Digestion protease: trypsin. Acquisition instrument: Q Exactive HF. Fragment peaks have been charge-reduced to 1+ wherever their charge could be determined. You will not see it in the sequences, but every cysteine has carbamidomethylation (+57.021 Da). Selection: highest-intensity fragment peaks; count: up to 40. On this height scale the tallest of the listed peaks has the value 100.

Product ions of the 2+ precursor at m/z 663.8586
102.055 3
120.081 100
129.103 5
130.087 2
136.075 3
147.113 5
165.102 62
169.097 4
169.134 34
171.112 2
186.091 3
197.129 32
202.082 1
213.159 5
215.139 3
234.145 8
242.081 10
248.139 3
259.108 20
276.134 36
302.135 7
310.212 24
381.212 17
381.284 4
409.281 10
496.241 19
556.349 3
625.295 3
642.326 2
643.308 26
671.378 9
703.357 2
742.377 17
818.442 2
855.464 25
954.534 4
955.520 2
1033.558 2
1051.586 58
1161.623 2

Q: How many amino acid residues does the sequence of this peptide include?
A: It contains 11 residues.

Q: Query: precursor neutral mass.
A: The calculation (m/z − 1.00728) × 2 returns 1325.703 Da.

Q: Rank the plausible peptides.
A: FQPVIVFN[Deamidated]FSK
Chance of being right: 0.99

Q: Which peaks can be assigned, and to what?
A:
- Imm-F, 120.08
- y(1)-18, 129.10
- y(1)-17, 130.09
- y(1), 147.11
- internal-PV-28, 169.13
- internal-PV, 197.13
- internal-VI, 213.16
- y(2), 234.15
- a(2), 248.14
- b(2)-17, 259.11
- b(2), 276.13
- internal-PVI, 310.21
- y(3), 381.21
- internal-PVIV, 409.28
- y(4), 496.24
- internal-PVIVF, 556.35
- y(5)-18, 625.30
- y(5), 643.31
- internal-PVIVFN[Deamidated], 671.38
- y(6), 742.38
- y(7), 855.46
- y(8), 954.53
- y(9), 1051.59
- y(10)-18, 1161.62

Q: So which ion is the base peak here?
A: That's Imm-F at m/z 120.081, in other words the immonium ion of phenylalanine.

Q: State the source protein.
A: ATP-dependent RNA helicase DOB1 (BJF96_g3877, A0AA44WN79), residues 428 to 438; the same sequence is also encoded elsewhere (other genes: 1).

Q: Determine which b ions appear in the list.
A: b2.